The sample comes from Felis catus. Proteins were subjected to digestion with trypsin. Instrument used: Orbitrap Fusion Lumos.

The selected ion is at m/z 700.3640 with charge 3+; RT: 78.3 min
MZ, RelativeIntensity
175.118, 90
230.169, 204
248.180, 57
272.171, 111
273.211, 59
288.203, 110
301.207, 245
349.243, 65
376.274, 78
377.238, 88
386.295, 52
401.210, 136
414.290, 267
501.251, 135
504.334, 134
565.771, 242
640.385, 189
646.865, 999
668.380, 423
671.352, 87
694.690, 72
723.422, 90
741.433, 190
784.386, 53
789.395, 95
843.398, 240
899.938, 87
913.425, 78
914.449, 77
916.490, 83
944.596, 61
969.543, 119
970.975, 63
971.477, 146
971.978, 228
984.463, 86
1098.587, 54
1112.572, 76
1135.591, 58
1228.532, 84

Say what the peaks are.
y1 = 175.118; y2 = 272.171; y6++ = 401.210; y8++ = 501.251; y9++ = 565.771; y14++ = 843.398; y15++ = 899.938; b1 = 301.207; b2 = 414.290; b4 = 640.385; b5 = 741.433; b7 = 969.543; b8 = 1098.587; b14++ = 914.449; y6-NH3 = 784.386; y7-NH3 = 913.425; y8-NH3 = 984.463; y10-NH3 = 1228.532; b5-H2O = 723.422; a1 = 273.211; a2 = 386.295; p-NH3+++ = 694.690; whole tag = 230.169

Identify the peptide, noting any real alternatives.
(+229.16)-ALPETIDEAENMQRPR (firm)

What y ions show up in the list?
y1, y2, y6, y8, y9, y14 and y15.

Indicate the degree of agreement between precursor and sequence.
The m/z calculates to 700.3633, so the error is +1.0 ppm.

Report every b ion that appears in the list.
b1, b2, b4, b5, b7, b8 and b14.